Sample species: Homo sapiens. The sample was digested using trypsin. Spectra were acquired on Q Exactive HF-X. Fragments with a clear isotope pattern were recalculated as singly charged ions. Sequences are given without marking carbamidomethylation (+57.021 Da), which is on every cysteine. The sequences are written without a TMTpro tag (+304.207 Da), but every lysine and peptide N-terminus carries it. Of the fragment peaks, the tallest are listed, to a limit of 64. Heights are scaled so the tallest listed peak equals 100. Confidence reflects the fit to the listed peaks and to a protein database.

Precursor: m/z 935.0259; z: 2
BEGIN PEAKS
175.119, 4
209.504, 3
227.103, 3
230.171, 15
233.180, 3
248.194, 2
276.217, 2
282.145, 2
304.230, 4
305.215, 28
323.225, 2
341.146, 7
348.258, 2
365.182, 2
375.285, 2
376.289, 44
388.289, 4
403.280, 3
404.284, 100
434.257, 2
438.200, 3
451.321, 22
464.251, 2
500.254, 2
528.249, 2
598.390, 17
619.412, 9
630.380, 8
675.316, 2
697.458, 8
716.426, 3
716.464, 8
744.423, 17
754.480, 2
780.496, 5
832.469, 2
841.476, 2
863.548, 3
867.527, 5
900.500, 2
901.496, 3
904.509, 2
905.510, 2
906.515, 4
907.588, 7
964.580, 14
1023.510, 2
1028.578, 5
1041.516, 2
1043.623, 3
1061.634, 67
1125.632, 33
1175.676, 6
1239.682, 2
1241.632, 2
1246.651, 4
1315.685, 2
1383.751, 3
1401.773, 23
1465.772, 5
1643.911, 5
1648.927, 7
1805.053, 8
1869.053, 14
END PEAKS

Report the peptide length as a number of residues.
Residue count: 11.

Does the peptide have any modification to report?
Yes. To report: oxidation on M8.

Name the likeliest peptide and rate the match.
VPENPPSM(+15.99)VFK (99%)

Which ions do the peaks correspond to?
| m/z | ion |
|---|---|
| 227.103 | internal PE |
| 282.145 | internal PPS |
| 305.215 | intact tag |
| 341.146 | internal PEN |
| 376.289 | a1 |
| 404.284 | b1 |
| 438.200 | internal PENP |
| 451.321 | y1 |
| 528.249 | internal PPSM(+15.99)V |
| 598.390 | y2 |
| 630.380 | b3 |
| 675.316 | internal PPSM(+15.99)VF |
| 697.458 | y3 |
| 716.426 | a4 |
| 744.423 | b4 |
| 780.496 | y4-CH4SO |
| 841.476 | b5 |
| 867.527 | y5-CH4SO |
| 964.580 | y6-CH4SO |
| 1028.578 | y6 |
| 1061.634 | y7-CH4SO |
| 1125.632 | y7 |
| 1175.676 | y8-CH4SO |
| 1239.682 | y8 |
| 1401.773 | y10-CH4SO |
| 1465.772 | y10 |
| 1869.053 | p |

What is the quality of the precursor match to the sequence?
m/z (calc) = 935.0254; error = +0.5 ppm.

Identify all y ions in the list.
y1, y2, y3, y6, y7, y8 and y10.